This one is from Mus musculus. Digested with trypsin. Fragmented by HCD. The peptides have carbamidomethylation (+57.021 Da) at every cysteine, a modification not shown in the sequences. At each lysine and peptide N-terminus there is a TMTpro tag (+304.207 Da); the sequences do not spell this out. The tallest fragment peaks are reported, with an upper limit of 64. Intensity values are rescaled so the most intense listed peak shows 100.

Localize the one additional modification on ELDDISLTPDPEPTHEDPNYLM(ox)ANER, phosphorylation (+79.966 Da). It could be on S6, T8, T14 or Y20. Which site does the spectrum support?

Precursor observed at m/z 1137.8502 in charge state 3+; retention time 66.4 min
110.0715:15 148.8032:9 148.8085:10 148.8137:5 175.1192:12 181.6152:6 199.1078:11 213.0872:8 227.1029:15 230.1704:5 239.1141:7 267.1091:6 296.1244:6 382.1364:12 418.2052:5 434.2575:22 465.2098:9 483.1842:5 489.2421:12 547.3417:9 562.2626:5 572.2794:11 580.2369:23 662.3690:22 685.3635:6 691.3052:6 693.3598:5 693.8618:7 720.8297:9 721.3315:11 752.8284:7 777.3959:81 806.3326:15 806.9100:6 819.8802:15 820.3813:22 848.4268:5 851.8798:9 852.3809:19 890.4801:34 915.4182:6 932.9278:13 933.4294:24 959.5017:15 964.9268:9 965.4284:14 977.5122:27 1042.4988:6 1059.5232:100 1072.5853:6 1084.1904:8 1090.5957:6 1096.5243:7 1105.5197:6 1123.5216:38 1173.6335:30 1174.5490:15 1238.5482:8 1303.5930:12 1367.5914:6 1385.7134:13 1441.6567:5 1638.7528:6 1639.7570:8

Agreement with b6 at 977.5122 and b7 at 1090.5957 is found for T8 but not for S6. The fragment evidence, y14^2+ at 851.8798 and y16^2+ at 964.9268, agrees with T8 but not with T14. T8, not Y20, is consistent with y14^2+ at 851.8798, y16^2+ at 964.9268 and y9 at 1123.5216. The modification is placed on T8, which gives ELDDISLT(ph)PDPEPTHEDPNYLM(ox)ANER.

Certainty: near certain
Peak assignments: 175.1192 y1 +R, 418.2052 y3 +NE, 489.2421 y4 +A, 1123.5216 y9, 562.2626 y9^2+, 1238.5482 y10 +D, 1367.5914 y11 +E, 752.8284 y12^2+ +H, 851.8798 y14^2+ +PT, 964.9268 y16^2+ +PE, 434.2575 b1 +E, 547.3417 b2 +L, 662.3690 b3 +D, 777.3959 b4 +D, 890.4801 b5 +I, 977.5122 b6 +S, 1090.5957 b7 +L, 572.2794 y5-CH4SO, 685.3635 y6-CH4SO, 848.4268 y7-CH4SO, 1059.5232 y9-CH4SO, 1105.5197 y9-H2O, 1174.5490 y10-CH4SO, 1303.5930 y11-CH4SO, 720.8297 y12-CH4SO^2+, 1638.7528 y14-CH4SO, 819.8802 y14-CH4SO^2+, 932.9278 y16-CH4SO^2+, 959.5017 b6-H2O, 1072.5853 b7-H2O, 1173.6335 b8-H3PO4, 1385.7134 b10-H3PO4, 199.1078 int. PT, 213.0872 int. PD, 227.1029 int. PE, 239.1141 int. TH, 267.1091 int. HE, 382.1364 int. SLT(ph), 465.2098 int. EPTH, 483.1842 int. THED, 580.2369 int. PTHED, 691.3052 int. PEPTHE, 110.0715 H immonium, 721.3315 y12-CH4SO^2+ M+1, 820.3813 y14-CH4SO^2+ M+1, 852.3809 y14^2+ M+1, 933.4294 y16-CH4SO^2+ M+1, 965.4284 y16^2+ M+1, 1639.7570 y14-CH4SO M+1